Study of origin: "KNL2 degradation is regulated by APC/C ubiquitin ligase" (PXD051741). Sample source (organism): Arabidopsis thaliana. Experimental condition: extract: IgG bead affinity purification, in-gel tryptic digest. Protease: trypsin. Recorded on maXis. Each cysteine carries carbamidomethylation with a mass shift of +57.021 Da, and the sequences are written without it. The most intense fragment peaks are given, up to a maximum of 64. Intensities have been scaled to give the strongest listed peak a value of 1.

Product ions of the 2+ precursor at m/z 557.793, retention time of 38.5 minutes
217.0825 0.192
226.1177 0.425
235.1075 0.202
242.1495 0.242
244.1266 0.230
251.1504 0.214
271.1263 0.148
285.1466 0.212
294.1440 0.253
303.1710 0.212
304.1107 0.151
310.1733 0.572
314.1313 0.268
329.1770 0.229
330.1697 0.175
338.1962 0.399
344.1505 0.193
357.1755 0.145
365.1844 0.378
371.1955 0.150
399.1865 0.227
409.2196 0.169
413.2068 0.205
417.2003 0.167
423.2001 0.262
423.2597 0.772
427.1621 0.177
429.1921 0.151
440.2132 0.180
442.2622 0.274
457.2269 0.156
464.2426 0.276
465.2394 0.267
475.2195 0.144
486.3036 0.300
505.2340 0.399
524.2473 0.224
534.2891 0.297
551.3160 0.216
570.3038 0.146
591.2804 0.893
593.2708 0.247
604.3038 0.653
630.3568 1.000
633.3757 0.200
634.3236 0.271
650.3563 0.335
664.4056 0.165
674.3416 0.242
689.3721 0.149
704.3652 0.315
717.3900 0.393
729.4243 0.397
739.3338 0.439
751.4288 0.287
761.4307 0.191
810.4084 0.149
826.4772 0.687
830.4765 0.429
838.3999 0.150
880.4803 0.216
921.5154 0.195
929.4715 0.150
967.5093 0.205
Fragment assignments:
310.1733	y2
423.2597	y3
551.3160	y4
664.4056	y5
751.4288	y6
880.4803	y7
967.5093	y8
235.1075	b2
534.2891	y4-NH3
ID: FSESLQLYK (prob. 99%)
Chemical formula: C52H79N11O16
Calculated mass: 1113.5706 Da
Matched intensity: 16%
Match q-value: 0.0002
Neutral mass: 1113.571 Da
Order not fixed by the main ion series: Y8-K9